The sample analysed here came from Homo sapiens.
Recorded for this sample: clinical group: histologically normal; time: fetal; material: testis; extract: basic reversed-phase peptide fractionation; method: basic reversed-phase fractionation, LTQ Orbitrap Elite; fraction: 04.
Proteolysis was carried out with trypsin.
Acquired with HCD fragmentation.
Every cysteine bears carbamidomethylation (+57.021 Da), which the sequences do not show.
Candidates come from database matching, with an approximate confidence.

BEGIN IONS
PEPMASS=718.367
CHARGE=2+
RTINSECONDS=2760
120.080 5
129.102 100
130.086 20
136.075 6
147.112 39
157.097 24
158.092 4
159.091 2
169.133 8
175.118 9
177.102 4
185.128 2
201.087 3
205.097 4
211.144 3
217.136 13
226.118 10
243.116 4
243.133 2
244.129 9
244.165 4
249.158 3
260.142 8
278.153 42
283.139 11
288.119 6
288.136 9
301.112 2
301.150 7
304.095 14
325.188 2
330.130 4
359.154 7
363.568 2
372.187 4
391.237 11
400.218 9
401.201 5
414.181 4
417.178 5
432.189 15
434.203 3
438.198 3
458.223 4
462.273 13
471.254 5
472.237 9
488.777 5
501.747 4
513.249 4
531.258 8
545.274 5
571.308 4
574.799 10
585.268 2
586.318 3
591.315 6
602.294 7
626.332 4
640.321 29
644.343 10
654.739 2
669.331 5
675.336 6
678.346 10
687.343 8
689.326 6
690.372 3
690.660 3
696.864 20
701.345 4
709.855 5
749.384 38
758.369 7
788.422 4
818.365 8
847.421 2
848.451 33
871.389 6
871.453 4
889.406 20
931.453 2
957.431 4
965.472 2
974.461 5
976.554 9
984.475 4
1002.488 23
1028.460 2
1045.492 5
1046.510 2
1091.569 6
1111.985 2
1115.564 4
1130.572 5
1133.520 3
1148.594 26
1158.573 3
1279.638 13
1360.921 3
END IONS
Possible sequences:
1. [Carbamyl]-IMGDKVASEALMK, 0.99
Monoisotopic mass: 1434.7211 Da
Matched intensity: 63%
Cleavages seen: 12 of 12
From protein: Periostin (POSTN, Q15063)
Protein's organism: Homo sapiens
Observed mass: 1434.719 Da
Stretches of unproven order: none
Annotation:
a1	129.102
y1-NH3	130.086
y1	147.112
b1	157.097
AL internal	185.128
EA internal	201.087
DK internal	244.129
a2	260.142
y2	278.153
ASE internal	288.119
b2	288.136
GDK internal	301.150
MGD internal	304.095
ASEA internal	359.154
y3	391.237
GDKV internal	400.218
SEAL internal	401.201
MGDK internal	432.189
y4	462.273
y9(2+)	488.777
y11(2+)	574.799
y5	591.315
y12(2+)	640.321
b6-H2O	669.331
y6	678.346
b6	687.343
p-NH3(2+)	709.855
y7	749.384
y8	848.451
b9-NH3	957.431
b9	974.461
y9	976.554
b10-NH3	1028.460
b10	1045.492
y10	1091.569
y11	1148.594
b11	1158.573
y12	1279.638